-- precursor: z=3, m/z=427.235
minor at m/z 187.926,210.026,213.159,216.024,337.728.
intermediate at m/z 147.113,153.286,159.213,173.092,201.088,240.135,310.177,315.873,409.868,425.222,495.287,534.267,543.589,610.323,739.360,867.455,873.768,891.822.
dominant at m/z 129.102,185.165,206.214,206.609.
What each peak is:
129.102 y1-H2O
185.165 a2
610.323 y5
867.455 y7
425.222 y7-H2O(2+)
495.287 y4
739.360 y6
147.113 y1
310.177 y2
534.267 y9(2+)
213.159 b2
Hits:
1) LVAEKEDGKYK (0.99)
Formula: C57H94N14O19
Theoretical neutral mass: 1278.6820 Da
Explained intensity: 44%
Bond coverage: 7 of 10
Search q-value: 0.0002
Species: Pyrococcus furiosus

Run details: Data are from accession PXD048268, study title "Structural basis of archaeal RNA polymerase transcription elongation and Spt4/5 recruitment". The sample material stems from Pyrococcus furiosus. Recorded for this sample: strain: HisOnly; material: His-tag affinity eluate from cell lysate; genotype: plasmid expressing 6xHis-tag only; treatment: pulldown bait: His-tag only (control); time: 12 hours growth; medium: half-strength SME with yeast extract, peptone, pyruvate; setting: 95 °C, anaerobic. Protein digestion was performed with trypsin. MS used: Q Exactive HF.